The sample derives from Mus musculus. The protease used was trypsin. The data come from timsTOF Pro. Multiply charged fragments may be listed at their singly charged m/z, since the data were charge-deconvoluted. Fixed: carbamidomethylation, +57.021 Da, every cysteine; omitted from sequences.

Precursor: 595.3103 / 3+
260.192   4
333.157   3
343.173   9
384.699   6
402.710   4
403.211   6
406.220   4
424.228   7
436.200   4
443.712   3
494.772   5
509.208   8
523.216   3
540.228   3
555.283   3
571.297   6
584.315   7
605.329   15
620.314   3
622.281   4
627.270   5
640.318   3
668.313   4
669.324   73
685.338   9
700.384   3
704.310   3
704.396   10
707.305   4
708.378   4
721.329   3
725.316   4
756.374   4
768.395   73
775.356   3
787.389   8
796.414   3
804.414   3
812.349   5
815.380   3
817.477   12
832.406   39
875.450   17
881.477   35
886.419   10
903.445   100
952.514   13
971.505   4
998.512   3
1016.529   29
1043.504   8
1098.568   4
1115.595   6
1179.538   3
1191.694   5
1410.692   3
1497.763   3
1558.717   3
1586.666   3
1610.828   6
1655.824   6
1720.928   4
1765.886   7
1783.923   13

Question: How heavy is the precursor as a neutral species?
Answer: 1782.909 Da; that is (m/z − 1.00728) times 3.

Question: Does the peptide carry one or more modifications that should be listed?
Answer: Yes, it carries oxidation on M12.

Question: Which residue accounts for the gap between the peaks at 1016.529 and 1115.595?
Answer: With a residue mass of 99.068, valine (V) matches the gap of 99.066.

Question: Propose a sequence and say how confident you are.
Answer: KGTHFNFAIVFM[Oxidation]DLK (confident)

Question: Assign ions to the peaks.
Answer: 333.157 -> int. NFA | 343.173 -> b(6)++ | 384.699 -> y(6)++ | 406.220 -> b(4)-H2O | 424.228 -> b(4) | 443.712 -> b(8)-NH3++ | 509.208 -> int. VFM[Oxidation]D | 523.216 -> int. FM[Oxidation]DL | 571.297 -> b(5) | 605.329 -> y(5)-CH4SO | 668.313 -> b(6)-NH3 | 669.324 -> y(5) | 685.338 -> b(6) | 704.396 -> y(6)-CH4SO | 768.395 -> y(6) | 804.414 -> a(7) | 815.380 -> b(7)-NH3 | 817.477 -> y(7)-CH4SO | 832.406 -> b(7) | 875.450 -> a(8) | 881.477 -> y(7) | 886.419 -> b(8)-NH3 | 903.445 -> b(8) | 952.514 -> y(8) | 998.512 -> b(9)-H2O | 1016.529 -> b(9) | 1098.568 -> b(10)-NH3 | 1115.595 -> b(10) | 1497.763 -> y(12) | 1655.824 -> y(14) | 1783.923 -> precursor

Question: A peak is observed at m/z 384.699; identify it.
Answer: m/z 384.699: y(6)++, the last 6 residues (VFMDLK), charge 2+.

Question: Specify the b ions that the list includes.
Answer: b4, b5, b6, b7, b8, b9 and b10.